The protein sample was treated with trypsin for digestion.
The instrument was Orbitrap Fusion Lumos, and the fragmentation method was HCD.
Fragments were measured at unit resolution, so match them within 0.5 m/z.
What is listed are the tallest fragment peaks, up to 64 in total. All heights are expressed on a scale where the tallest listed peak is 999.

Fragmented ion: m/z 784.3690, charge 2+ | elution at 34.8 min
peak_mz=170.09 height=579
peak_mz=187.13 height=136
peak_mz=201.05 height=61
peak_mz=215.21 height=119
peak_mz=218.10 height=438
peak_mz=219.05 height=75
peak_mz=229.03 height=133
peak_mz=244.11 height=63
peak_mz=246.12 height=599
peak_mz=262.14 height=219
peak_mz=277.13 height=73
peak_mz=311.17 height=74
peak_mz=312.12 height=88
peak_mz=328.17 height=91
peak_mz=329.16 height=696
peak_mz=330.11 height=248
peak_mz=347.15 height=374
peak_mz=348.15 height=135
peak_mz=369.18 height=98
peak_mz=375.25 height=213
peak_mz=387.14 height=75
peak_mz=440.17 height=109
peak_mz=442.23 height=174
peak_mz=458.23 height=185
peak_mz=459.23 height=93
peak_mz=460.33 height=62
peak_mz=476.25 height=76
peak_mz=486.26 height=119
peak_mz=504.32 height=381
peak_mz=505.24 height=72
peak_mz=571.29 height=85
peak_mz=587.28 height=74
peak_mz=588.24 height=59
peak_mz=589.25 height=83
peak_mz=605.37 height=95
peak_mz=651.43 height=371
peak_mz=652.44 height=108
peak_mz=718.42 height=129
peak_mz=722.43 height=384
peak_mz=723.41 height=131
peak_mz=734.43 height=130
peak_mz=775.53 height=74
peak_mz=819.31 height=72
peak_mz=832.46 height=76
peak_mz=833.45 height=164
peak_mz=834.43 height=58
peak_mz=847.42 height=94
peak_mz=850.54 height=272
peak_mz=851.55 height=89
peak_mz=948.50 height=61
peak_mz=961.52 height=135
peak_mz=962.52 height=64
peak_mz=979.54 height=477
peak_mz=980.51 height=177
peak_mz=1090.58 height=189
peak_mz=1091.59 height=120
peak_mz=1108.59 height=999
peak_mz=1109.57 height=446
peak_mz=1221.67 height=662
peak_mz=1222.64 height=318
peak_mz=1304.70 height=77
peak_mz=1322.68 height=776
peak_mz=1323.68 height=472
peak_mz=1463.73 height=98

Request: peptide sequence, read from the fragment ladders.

The uncharged mass of the precursor at m/z 784.3690 (2+) is 1566.723 Da.

The y ladder begins at 19.018 (water plus a proton) and is read from the C-terminus:
y2 262.14: +243.12 = tentatively D + K/Q, or E + N, or G + W, or R + S, order unknown
y3 375.25: +113.11 = L/I
y4 504.32: +129.07 = E
y5 651.43: +147.11 = F
y6 722.43: +71.00 = A
y7 850.54: +128.11 = K/Q
y8 979.54: +129.00 = E
y9 1108.59: +129.05 = E
y10 1221.67: +113.08 = L/I
y11 1322.68: +101.01 = T
Interval from the last y ion to the full peptide (MH+): 245.05 = tentatively M + N, order unknown

b series, read from the N-terminus, starting from a proton (1.007):
b2 246.12: +245.11 = tentatively M + N, order unknown
b3 347.15: +101.03 = T
b5 589.25: +242.10 = tentatively E + L/I, or K/Q + N, order unknown
b6 718.42: +129.17 = E

These singly charged ions give only part of the sequence: {245.11}TLEE(K/Q)AFEL{243.12}. Any L could be I.

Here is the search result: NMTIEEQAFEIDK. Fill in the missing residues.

- NM: calculated 245.083, observed 245.11
- DK: calculated 243.122, observed 243.12
Peptide mass: 1566.724 Da (calculated).

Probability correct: 0.99
Labelled peaks:
  218.10 a2
  229.03 b2-NH3
  244.11 y2-H2O
  246.12 b2
  262.14 y2
  329.16 b3-H2O
  347.15 b3
  375.25 y3
  442.23 b4-H2O
  486.26 y4-H2O
  504.32 y4
  505.24 y4 M+1
  571.29 b5-H2O
  589.25 b5
  651.43 y5
  652.44 y5 M+1
  718.42 b6
  722.43 y6
  723.41 y6 M+1
  775.53 parent-H2O++
  832.46 y7-H2O
  833.45 y7-NH3
  834.43 y7-NH3 M+1
  850.54 y7
  851.55 y7 M+1
  961.52 y8-H2O
  979.54 y8
  980.51 y8 M+1
  1090.58 y9-H2O
  1091.59 y9-H2O M+1
  1108.59 y9
  1109.57 y9 M+1
  1221.67 y10
  1222.64 y10 M+1
  1304.70 y11-H2O
  1322.68 y11
  1323.68 y11 M+1